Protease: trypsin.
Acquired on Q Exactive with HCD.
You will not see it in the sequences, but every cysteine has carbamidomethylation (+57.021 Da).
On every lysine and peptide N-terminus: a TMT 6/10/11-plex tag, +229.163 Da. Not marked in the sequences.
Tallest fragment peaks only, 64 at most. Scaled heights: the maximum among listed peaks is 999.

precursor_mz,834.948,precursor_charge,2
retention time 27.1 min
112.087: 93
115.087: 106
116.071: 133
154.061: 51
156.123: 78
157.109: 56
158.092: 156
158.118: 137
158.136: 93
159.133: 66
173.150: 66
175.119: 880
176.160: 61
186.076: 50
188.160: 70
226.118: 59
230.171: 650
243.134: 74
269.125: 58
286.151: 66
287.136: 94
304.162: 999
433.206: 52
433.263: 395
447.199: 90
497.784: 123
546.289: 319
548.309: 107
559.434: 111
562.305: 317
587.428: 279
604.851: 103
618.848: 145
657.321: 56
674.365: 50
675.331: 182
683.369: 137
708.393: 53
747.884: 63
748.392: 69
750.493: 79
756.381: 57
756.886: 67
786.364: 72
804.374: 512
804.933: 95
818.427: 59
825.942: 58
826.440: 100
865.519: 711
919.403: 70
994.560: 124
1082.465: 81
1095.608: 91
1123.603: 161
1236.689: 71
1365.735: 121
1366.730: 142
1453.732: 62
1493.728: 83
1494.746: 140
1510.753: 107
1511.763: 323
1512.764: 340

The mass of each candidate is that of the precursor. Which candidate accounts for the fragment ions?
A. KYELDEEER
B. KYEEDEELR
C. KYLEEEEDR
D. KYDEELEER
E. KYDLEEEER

KYDEELEER, listed as D. How many b and y ions match? 13 for A, 10 for B, 7 for C, 20 for D and 15 for E.

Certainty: near certain, 99%
Interpreted peaks: y1 +R 175.119 | y2 +E 304.162 | y3 +E 433.206 | y4 +L 546.289 | y5 +E 675.331 | y6 +E 804.374 | y7 +D 919.403 | y8 +Y 1082.465 | b1 +K 587.428 | b2 +Y 750.493 | b3 +D 865.519 | b4 +E 994.560 | b4²⁺ 497.784 | b5 +E 1123.603 | b5²⁺ 562.305 | b6 +L 1236.689 | b6²⁺ 618.848 | b7 +E 1365.735 | b7²⁺ 683.369 | b8²⁺ +E 747.884 | y1-H2O 157.109 | y1-NH3 158.092 | y2-H2O 286.151 | y2-NH3 287.136 | y5-H2O 657.321 | y6-H2O 786.364 | b7-H2O²⁺ 674.365 | a1 559.434 | a5 1095.608 | parent-H2O²⁺ 825.942 | parent-NH3²⁺ 826.440 | int(EL) 243.134 | immonium R-NH3 112.087 | cleaved tag 230.171 | b8²⁺ M+1 748.392 | b7 M+1 1366.730